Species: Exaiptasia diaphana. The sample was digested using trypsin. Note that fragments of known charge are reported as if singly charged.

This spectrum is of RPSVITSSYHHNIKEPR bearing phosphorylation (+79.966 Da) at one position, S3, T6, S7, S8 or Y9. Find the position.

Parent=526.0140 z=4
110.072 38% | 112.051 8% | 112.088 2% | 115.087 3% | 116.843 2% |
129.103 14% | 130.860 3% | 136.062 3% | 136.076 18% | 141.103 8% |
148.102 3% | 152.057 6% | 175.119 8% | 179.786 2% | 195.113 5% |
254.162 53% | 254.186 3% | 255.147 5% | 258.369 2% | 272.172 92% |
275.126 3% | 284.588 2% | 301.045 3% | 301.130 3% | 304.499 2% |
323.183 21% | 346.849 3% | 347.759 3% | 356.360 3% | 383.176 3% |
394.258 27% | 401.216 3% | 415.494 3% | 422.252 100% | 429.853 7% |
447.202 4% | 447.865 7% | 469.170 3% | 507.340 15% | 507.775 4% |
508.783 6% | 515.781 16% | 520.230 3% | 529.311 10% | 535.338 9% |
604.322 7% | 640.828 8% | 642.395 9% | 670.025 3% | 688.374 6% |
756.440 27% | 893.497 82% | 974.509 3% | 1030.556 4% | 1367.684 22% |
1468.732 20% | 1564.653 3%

The peptide is RPS[Phospho]VITSSYHHNIKEPR; the site is S3. A modification at S3 accounts for b4 at 520.230 and y12 at 1468.732, whereas one at T6 does not. Compatible with b4 at 520.230, y11 at 1367.684 and y12 at 1468.732: S3. Not compatible: S7. Localization to S3 is in line with y10^2+ at 640.828, y11 at 1367.684 and y12 at 1468.732; localization to S8 is not.

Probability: 0.99
Peak assignments: immonium H 110.072 | immonium R-NH3 112.088 | immonium Y 136.076 | y1 175.119 | b2 254.162 | y2-NH3 255.147 | y2 272.172 | internal HH 275.126 | internal YH 301.130 | b3-H3PO4 323.183 | y3 401.216 | b4-H3PO4 422.252 | y8^2+ 515.781 | b4 520.230 | y4 529.311 | b5-H3PO4 535.338 | y10^2+ 640.828 | y5 642.395 | y6 756.440 | y7 893.497 | y8 1030.556 | y11 1367.684 | y12 1468.732